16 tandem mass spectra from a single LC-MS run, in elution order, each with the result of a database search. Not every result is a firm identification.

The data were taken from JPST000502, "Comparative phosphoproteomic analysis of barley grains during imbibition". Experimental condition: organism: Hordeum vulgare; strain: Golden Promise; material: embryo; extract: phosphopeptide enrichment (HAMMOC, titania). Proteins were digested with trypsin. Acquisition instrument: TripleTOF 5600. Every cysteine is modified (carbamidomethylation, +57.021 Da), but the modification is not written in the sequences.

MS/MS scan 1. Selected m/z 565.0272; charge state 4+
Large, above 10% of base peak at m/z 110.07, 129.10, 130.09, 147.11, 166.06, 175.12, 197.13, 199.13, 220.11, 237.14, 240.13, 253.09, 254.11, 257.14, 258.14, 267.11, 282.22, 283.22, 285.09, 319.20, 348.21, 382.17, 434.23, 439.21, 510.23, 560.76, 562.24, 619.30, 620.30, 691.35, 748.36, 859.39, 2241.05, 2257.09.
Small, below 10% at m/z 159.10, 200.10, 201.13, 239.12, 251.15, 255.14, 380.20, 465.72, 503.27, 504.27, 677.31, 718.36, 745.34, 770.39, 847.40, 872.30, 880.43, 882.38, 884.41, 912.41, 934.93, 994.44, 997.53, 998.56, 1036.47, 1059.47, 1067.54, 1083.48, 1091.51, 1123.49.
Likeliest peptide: KVHFKDELHEM(+15.99)EVDDIEK
Est. probability: 99%
Ions assigned:
ion	m/z
y1	147.11
y4	504.27
y5	619.30
y6	718.36
y7	847.40
y8	994.44
y9	1123.49
y9²⁺	562.24
y16³⁺	677.31
b15²⁺	934.93
y1-H2O	129.10
y1-NH3	130.09
b3-NH3	348.21
b7-NH3²⁺	434.23
prec	2257.09
H immonium	110.07

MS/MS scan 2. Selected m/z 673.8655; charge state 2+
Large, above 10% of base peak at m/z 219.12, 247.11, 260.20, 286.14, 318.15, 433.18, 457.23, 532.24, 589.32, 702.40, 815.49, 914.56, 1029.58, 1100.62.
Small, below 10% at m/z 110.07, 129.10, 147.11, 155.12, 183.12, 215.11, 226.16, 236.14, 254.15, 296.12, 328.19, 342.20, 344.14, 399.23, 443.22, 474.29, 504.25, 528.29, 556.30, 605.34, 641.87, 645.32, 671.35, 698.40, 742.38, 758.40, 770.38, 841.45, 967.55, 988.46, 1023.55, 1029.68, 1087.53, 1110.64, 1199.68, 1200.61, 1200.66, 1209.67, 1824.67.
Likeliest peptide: M(+15.99)VADVLLDDVLK
Est. probability: 99%
Ions assigned:
ion	m/z
y2	260.20
y4	474.29
y5	589.32
y6	702.40
y7	815.49
y8	914.56
y9	1029.58
y10	1100.62
y11	1199.68
b2	247.11
b3	318.15
b4	433.18
b5	532.24
b6	645.32
b7	758.40
b9	988.46
b10	1087.53
b11	1200.61
y1-H2O	129.10
b3-CH4SO	254.15
a2	219.12
a5	504.25
internal-DVL	328.19
internal-LLD	342.20
internal-LDDV	443.22

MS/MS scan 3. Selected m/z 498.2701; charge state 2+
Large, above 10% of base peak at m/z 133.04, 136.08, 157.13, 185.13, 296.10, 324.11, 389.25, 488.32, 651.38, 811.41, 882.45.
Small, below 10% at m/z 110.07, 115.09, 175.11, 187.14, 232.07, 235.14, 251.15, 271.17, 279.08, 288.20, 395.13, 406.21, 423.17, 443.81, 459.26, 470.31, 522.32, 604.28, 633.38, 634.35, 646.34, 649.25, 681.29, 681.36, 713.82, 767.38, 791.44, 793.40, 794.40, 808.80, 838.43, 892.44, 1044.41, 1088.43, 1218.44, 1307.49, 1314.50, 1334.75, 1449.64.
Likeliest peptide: IACYVTIR
Est. probability: 99%
Ions assigned:
ion	m/z
y2	288.20
y3	389.25
y4	488.32
y5	651.38
y6	811.41
y6²⁺	406.21
y7	882.45
b2	185.13
y2-NH3	271.17
y4-H2O	470.31
y5-H2O	633.38
y5-NH3	634.35
y6-H2O	793.40
y6-NH3	794.40
a2	157.13
internal-AC	232.07
Y immonium	136.08

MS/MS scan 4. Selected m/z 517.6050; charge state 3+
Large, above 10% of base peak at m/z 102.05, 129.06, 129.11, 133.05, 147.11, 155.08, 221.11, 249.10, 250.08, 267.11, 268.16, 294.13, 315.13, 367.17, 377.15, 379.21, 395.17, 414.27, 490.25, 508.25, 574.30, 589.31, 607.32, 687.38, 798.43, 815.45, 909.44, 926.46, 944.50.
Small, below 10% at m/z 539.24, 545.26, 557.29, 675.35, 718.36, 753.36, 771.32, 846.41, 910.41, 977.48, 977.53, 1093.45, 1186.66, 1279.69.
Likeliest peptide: EHQIVEQLCPGLK
Est. probability: 99%
Ions assigned:
ion	m/z
y1	147.11
y4	414.27
y5	574.30
y6	687.38
y7	815.45
y8	944.50
b2	267.11
b3	395.17
b4	508.25
b5	607.32
y5-NH3	557.29
y7-NH3	798.43
y8-H2O	926.46
b2-H2O	249.10
b3-H2O	377.15
b4-H2O	490.25
b5-H2O	589.31
b6-H2O	718.36
b7-H2O	846.41
a1	102.05
a3	367.17
internal-HQI	379.21

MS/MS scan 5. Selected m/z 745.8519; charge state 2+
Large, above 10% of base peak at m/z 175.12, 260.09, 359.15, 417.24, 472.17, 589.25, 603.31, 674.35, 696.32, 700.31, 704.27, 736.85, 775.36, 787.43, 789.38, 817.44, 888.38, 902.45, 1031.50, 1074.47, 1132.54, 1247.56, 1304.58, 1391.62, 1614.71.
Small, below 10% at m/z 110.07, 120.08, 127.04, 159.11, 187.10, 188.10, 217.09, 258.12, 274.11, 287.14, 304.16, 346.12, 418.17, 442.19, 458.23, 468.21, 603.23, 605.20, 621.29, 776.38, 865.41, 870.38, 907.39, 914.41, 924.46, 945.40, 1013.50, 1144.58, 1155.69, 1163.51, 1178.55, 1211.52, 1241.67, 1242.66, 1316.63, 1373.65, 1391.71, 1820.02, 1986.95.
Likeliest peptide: VSGDTEDLAGEIER
Est. probability: 99%
Ions assigned:
ion	m/z
y1	175.12
y2	304.16
y3	417.24
y5	603.31
y6	674.35
y7	787.43
y8	902.45
y9	1031.50
y10	1132.54
y11	1247.56
y12	1304.58
y13	1391.62
y13²⁺	696.32
b4	359.15
b6	589.25
b7	704.27
b9	888.38
b10	945.40
b11	1074.47
y2-NH3	287.14
y9-H2O	1013.50
y13-H2O	1373.65
b5-H2O	442.19
b9-H2O	870.38
prec-H2O²⁺	736.85
internal-SGD	260.09
internal-DTE	346.12

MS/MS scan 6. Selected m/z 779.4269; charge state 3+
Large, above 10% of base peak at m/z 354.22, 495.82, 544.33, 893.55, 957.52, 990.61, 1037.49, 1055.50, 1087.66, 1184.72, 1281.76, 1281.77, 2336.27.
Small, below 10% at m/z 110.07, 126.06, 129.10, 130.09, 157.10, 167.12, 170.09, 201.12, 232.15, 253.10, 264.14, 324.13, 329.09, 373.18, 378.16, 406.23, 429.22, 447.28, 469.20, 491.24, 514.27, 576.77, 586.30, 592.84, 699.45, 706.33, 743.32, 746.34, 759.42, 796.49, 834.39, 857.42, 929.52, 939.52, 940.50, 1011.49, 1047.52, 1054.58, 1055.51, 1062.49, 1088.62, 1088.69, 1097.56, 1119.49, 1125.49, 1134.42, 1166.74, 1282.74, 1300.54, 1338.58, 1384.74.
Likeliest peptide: KRS(+79.97)PPPNPTPPPPPPAGALVLR
Est. probability: 90%
Ions assigned:
ion	m/z
y7	699.45
y8	796.49
y9	893.55
y9²⁺	447.28
y10	990.61
y11	1087.66
y11²⁺	544.33
y12	1184.72
y13	1281.76
b7	857.42
b9	1055.50
b10²⁺	576.77
b3-H3PO4	354.22
b7-H3PO4	759.42
b9-H3PO4	957.52
b9-H2O	1037.49
b10-H3PO4	1054.58
prec	2336.27

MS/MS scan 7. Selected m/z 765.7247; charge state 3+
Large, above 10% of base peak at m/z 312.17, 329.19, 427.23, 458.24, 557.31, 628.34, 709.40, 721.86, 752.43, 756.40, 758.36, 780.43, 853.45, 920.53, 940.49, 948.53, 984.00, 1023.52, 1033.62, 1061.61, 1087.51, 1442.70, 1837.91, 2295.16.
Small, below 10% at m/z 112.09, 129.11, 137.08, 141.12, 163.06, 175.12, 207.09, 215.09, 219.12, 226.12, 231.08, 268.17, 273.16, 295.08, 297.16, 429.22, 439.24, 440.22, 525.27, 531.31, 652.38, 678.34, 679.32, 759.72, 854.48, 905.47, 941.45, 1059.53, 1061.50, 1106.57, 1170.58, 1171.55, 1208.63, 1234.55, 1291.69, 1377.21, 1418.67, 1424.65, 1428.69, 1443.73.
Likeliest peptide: GDRLPLGAPALM(+15.99)M(+15.99)SPQAVEPGR
Est. probability: 99%
Ions assigned:
ion	m/z
y3	329.19
y4	458.24
y5	557.31
y6	628.34
y7	756.40
y8	853.45
y8²⁺	427.23
y9	940.49
y10	1087.51
y11	1234.55
y13	1418.67
y14²⁺	758.36
b6	652.38
b7	709.40
b8	780.43
b9²⁺	439.24
b10	948.53
b11	1061.61
b11²⁺	531.31
b12	1208.63
b13²⁺	678.34
b14	1442.70
b14²⁺	721.86
b18	1837.91
b19²⁺	984.00
y3-NH3	312.17
y4-H2O	440.22
b20-H2O²⁺	1023.52
a10	920.53
prec-H2O³⁺	759.72
prec	2295.16
internal-PLG	268.17
internal-PALM(+15.99)	429.22
R-NH3 immonium	112.09

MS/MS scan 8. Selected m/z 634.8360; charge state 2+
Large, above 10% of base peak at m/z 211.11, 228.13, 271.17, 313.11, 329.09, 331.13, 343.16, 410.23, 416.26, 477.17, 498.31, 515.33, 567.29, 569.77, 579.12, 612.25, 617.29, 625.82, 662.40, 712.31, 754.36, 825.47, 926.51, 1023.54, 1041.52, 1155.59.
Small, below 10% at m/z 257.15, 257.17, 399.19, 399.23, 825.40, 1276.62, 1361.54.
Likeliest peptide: INDTYFVQIR
Est. probability: 99%
Ions assigned:
ion	m/z
y3	416.26
y4	515.33
y5	662.40
y6	825.47
y7	926.51
y9	1155.59
b3	343.16
y4-NH3	498.31
y8-H2O	1023.54
b2-NH3	211.11
internal-NDT-H2O	313.11
internal-NDT	331.13

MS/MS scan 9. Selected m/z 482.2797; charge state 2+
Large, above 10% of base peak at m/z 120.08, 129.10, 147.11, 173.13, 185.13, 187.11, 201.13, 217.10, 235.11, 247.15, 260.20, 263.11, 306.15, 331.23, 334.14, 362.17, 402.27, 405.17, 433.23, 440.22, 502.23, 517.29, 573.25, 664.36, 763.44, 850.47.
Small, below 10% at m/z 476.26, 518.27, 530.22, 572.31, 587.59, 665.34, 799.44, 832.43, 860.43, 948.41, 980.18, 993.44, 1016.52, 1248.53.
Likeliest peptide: LSVFDAALK
Est. probability: 99%
Ions assigned:
ion	m/z
y1	147.11
y2	260.20
y3	331.23
y4	402.27
y6	664.36
y7	763.44
y8	850.47
b8-H2O	799.44
a2	173.13
internal-VF	247.15
internal-FDAA	405.17
F immonium	120.08

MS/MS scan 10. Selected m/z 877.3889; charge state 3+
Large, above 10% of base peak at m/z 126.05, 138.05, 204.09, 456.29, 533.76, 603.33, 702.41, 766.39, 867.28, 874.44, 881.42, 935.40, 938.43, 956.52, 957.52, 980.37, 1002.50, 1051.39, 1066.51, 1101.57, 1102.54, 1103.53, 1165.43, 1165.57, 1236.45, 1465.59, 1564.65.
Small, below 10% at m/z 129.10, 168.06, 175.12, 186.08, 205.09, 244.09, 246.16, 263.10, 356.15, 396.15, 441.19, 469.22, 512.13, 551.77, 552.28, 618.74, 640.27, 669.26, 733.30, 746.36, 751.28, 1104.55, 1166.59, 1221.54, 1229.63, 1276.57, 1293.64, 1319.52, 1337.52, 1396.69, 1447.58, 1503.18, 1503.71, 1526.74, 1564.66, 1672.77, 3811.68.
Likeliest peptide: AGDST(+79.97)PEELANATQVQGDYM(+15.99)PIAR
Est. probability: 65%
Alternative assignments: AGDS(+79.97)TPEELANATQVQGDYM(+15.99)PIAR (confidence 35%)
Ions assigned, taking the likeliest candidate:
ion	m/z
y1	175.12
y2	246.16
y4	456.29
y5	603.33
y6	766.39
y7	881.42
y8	938.43
y9	1066.51
y9²⁺	533.76
y10	1165.57
y11	1293.64
b3	244.09
b5	512.13
b8	867.28
b9	980.37
b10	1051.39
b11	1165.43
b13	1337.52
b14	1465.59
b15	1564.65
y8-CH4SO	874.44
y9-CH4SO	1002.50
y10-CH4SO	1101.57
y11-CH4SO	1229.63
b7-H3PO4	640.27
b13-H2O	1319.52
b14-H2O	1447.58

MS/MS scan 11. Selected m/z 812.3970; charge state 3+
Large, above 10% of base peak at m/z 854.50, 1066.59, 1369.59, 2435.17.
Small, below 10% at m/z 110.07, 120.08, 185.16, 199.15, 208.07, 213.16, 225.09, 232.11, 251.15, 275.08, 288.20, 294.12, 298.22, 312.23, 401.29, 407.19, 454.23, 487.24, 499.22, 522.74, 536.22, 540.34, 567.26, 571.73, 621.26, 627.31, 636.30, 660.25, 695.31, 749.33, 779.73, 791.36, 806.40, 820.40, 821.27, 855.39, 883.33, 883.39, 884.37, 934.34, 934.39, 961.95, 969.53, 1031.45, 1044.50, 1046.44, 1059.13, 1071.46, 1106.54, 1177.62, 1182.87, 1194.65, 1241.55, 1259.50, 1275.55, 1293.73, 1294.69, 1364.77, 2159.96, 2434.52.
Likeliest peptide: SHS(+79.97)ISNDLHAVQPDPVAADILR
Est. probability: 55%
Alternative assignments: SHSIS(+79.97)NDLHAVQPDPVAADILR (confidence 25%); S(+79.97)HSISNDLHAVQPDPVAADILR (confidence 10%)
Ions assigned, taking the likeliest candidate:
ion	m/z
y2	288.20
y3	401.29
y8	854.50
y9	969.53
y10	1066.59
y11	1194.65
y12	1293.73
y13	1364.77
b7	821.27
b9²⁺	536.22
b10²⁺	571.73
b11	1241.55
b11²⁺	621.26
b12	1369.59
y11-NH3	1177.62
b3-H3PO4	294.12
b10-H3PO4	1044.50
b10-H3PO4²⁺	522.74
b12-H3PO4²⁺	636.30
prec-H3PO4³⁺	779.73
prec-H2O³⁺	806.40
prec	2435.17
internal-PVAAD	454.23

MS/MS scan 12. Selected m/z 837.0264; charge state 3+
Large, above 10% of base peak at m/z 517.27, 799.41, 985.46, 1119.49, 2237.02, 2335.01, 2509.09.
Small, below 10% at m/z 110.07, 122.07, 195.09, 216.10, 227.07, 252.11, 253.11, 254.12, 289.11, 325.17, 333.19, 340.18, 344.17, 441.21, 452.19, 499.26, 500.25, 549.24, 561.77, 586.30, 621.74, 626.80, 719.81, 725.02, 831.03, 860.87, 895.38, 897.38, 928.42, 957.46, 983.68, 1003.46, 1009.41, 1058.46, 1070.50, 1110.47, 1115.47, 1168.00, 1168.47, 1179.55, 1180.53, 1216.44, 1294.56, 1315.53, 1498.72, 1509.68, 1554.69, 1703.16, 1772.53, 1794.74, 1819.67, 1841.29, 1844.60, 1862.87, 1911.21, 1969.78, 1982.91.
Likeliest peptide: SSPPVM(+15.99)TTNSVDGHGEAAAS(+79.97)PSASR
Est. probability: 90%
Ions assigned:
ion	m/z
y3	333.19
y5	517.27
y9	897.38
y22²⁺	1119.49
y23	2335.01
b24²⁺	1168.00
y5-H2O	499.26
y5-NH3	500.25
y6-H3PO4	586.30
y9-H3PO4	799.41
y10-NH3	1009.41
y11-H3PO4	985.46
y12-H3PO4²⁺	561.77
y13-H3PO4	1179.55
y14-H3PO4	1294.56
y22-H3PO4²⁺	1070.50
y22-H2O²⁺	1110.47
y23-H3PO4	2237.02
b23-H2O²⁺	1115.47
prec-H2O³⁺	831.03
prec	2509.09
internal-GH	195.09
internal-GHG	252.11
internal-PVM(+15.99)	344.17
H immonium	110.07

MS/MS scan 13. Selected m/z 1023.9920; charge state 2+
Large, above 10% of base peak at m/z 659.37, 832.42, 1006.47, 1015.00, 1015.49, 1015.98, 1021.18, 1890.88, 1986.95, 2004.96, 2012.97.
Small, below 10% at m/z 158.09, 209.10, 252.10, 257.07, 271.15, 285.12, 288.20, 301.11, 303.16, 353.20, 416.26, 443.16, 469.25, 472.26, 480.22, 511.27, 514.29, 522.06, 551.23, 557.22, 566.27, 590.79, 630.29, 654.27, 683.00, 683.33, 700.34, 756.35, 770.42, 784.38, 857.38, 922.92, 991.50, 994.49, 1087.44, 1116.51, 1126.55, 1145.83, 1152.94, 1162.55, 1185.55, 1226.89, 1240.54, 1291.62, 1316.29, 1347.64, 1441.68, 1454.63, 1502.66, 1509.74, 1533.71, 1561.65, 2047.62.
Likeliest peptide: RNSRGEGEISEASEEQIR
Est. probability: 90%
Ions assigned:
ion	m/z
y2	288.20
y3	416.26
y7	832.42
y12	1347.64
y14	1533.71
y17	1890.88
b2	271.15
b4	514.29
b6	700.34
b14	1502.66
y1-NH3	158.09
b6-NH3	683.33
prec-H2O²⁺	1015.00
prec-NH3²⁺	1015.49

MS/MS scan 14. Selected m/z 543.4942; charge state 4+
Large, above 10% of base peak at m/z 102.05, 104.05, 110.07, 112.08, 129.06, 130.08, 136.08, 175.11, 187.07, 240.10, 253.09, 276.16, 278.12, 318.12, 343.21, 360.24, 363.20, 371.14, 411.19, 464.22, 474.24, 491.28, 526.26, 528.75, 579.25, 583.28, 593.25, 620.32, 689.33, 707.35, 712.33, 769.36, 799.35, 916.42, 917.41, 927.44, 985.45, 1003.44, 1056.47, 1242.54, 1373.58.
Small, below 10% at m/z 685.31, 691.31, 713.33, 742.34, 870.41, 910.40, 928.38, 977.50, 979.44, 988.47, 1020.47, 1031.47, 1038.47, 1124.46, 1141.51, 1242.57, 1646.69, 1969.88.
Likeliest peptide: TTTAHGDVM(+15.99)THSFGEGYSTR
Est. probability: 90%
Ions assigned:
ion	m/z
y2	276.16
y3	363.20
y4	526.26
y5	583.28
y6	712.33
y7	769.36
y8	916.42
y9	1003.44
b10	1031.47
y9-H2O	985.45
E immonium	102.05
M immonium	104.05
H immonium	110.07
Y immonium	136.08

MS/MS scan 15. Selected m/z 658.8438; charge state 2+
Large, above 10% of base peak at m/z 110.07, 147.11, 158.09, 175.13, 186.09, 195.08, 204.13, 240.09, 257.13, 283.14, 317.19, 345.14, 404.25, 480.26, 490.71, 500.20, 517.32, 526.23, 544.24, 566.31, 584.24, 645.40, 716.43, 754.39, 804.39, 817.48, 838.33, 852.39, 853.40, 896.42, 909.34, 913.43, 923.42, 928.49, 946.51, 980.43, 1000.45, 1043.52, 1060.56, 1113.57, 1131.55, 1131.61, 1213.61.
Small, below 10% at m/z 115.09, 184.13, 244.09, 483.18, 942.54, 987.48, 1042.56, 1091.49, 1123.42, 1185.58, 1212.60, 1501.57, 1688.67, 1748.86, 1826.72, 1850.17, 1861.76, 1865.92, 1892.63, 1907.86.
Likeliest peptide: NAANETAQISIGK
Est. probability: 99%
Ions assigned:
ion	m/z
y1	147.11
y2	204.13
y4	404.25
y5	517.32
y6	645.40
y7	716.43
y8	817.48
y9	946.51
y10	1060.56
y11	1131.61
y11²⁺	566.31
b2	186.09
b3	257.13
b5	500.20
b9	913.43
b10	1000.45
b11	1113.57
y9-H2O	928.49
y10-H2O	1042.56
y10-NH3	1043.52
y12-NH3	1185.58
b3-NH3	240.09
b5-NH3	483.18
b6-NH3	584.24
b9-NH3	896.42
a2	158.09

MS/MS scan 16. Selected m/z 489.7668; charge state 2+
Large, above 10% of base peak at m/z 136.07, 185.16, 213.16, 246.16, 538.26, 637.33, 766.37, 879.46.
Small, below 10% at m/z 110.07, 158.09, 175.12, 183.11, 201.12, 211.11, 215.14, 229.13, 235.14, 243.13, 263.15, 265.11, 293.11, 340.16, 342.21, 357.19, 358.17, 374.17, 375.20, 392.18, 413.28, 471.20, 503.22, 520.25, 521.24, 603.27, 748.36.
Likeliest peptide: VLEVYEAR
Est. probability: 99%
Ions assigned:
ion	m/z
y1	175.12
y2	246.16
y3	375.20
y4	538.26
y5	637.33
y6	766.37
y7	879.46
b2	213.16
b3	342.21
y1-NH3	158.09
y2-NH3	229.13
y3-H2O	357.19
y3-NH3	358.17
y4-H2O	520.25
y4-NH3	521.24
y6-H2O	748.36
a2	185.16
internal-LE-CO	215.14
internal-LE	243.13
internal-YE	293.11
Y immonium	136.07